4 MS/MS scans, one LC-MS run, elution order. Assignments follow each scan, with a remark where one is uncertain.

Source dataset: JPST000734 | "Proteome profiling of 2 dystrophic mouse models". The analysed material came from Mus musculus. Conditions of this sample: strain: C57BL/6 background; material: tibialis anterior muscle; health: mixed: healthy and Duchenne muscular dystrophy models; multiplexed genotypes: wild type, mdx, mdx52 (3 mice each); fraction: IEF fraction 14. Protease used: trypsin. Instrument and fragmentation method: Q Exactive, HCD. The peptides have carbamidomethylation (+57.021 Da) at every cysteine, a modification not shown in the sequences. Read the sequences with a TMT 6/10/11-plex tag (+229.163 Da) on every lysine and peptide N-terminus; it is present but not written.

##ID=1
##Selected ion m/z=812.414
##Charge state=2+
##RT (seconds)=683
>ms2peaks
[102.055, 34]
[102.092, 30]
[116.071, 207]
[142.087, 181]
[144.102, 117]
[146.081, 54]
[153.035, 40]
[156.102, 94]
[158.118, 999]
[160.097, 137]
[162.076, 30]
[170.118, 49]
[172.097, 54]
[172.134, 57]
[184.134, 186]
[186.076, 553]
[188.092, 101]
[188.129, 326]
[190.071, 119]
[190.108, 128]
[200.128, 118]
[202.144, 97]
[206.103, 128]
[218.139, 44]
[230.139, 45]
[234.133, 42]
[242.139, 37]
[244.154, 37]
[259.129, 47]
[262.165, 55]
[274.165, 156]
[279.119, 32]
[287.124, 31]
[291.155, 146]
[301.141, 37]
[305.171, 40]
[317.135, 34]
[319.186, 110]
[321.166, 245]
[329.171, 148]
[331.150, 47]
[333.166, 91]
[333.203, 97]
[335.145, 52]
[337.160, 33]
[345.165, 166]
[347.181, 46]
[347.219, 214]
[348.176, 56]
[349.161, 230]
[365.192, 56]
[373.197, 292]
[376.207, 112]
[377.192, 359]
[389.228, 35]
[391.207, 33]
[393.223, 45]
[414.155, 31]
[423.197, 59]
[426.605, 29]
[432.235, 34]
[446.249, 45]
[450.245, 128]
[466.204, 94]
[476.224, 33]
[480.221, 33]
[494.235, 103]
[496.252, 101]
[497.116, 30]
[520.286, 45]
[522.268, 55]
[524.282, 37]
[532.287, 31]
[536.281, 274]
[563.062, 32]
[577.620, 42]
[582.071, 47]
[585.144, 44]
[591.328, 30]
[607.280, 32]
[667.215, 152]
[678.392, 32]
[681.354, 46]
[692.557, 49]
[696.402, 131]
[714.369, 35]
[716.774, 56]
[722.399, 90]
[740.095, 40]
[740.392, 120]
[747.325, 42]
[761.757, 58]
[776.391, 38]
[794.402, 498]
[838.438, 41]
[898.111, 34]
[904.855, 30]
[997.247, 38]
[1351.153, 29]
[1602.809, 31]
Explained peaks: nothing assigned
ID: none found
Observed mass: 1622.813 Da

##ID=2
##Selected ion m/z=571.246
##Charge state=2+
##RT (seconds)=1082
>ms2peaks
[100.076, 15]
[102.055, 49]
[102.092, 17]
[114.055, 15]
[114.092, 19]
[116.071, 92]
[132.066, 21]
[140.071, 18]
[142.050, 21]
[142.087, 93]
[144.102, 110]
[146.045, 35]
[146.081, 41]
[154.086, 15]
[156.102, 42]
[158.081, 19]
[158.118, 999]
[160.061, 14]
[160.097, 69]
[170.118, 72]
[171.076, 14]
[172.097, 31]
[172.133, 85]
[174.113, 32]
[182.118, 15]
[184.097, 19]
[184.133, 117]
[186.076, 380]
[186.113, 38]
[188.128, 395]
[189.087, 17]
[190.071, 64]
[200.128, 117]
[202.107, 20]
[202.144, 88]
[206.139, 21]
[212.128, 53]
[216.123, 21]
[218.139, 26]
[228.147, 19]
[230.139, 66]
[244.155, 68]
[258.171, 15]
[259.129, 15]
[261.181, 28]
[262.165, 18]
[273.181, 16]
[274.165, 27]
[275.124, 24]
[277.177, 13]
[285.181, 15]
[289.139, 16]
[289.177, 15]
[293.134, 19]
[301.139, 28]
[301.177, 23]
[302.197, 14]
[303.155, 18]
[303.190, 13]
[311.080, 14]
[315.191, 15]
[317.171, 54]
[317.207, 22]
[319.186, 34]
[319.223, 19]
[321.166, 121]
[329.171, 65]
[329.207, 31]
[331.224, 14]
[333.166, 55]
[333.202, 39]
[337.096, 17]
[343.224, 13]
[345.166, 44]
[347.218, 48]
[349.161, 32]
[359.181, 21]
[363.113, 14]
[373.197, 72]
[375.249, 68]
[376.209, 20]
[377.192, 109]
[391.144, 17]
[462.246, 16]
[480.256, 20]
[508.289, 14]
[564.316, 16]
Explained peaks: nothing assigned
ID: no reliable match
Observed mass: 1140.477 Da

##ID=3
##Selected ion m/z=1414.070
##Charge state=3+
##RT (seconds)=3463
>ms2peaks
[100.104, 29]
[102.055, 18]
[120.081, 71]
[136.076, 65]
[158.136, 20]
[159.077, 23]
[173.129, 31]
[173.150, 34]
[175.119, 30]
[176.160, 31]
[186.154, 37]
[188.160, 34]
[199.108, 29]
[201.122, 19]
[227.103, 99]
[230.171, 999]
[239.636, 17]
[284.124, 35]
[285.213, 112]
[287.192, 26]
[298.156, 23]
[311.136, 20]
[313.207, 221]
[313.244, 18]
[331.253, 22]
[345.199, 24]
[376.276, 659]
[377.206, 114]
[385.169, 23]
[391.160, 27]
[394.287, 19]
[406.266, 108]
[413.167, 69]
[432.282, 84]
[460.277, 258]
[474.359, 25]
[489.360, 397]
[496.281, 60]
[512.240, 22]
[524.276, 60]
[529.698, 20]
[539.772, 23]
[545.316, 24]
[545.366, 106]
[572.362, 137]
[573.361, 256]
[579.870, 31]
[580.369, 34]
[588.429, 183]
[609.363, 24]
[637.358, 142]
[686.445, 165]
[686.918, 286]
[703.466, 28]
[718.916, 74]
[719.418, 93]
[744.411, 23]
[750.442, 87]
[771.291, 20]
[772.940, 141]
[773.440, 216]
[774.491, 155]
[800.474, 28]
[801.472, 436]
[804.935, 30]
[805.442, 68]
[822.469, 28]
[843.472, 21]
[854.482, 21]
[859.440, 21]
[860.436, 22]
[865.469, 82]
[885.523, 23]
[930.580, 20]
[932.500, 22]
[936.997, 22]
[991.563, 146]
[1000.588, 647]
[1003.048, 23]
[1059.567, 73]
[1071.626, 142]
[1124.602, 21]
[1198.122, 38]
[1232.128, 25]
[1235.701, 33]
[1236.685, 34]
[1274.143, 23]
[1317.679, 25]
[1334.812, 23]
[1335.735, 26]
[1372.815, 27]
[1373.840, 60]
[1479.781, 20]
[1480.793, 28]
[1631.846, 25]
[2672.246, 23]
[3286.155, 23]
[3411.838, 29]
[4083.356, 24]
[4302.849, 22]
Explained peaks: nothing assigned
ID: not identified
Observed mass: 4239.188 Da

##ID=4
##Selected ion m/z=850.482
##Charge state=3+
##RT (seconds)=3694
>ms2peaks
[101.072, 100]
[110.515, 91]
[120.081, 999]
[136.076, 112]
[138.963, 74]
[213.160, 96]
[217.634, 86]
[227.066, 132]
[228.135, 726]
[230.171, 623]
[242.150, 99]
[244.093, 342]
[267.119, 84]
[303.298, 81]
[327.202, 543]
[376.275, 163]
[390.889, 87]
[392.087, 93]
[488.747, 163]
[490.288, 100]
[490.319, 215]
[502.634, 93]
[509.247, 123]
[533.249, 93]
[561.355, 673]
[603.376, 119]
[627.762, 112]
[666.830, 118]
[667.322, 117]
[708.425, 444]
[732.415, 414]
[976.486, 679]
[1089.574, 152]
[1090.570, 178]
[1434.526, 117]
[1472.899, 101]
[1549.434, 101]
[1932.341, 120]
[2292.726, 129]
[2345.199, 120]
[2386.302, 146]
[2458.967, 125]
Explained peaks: 101.072 = Q immonium; 120.081 = F immonium; 213.160 = int. VL; 230.171 = intact tag; 242.150 = int. LQ; 244.093 = int. QD; 376.275 = y1; 490.288 = b2; 490.319 = y2; 561.355 = y3; 603.376 = b3; 708.425 = y4; 732.415 = b4; 976.486 = b6; 1089.574 = b7; 1090.570 = b7 isotope
ID: M(ox)LLEDELQDAVLLLFANK
How sure: high, 99%
Modifications: oxidation on M1 | Elemental formula: C110[13C]8H195N23[15N]2O34S | Matched intensity: 58% | Cleavages seen: 9 of 17 | Observed mass: 2548.424 Da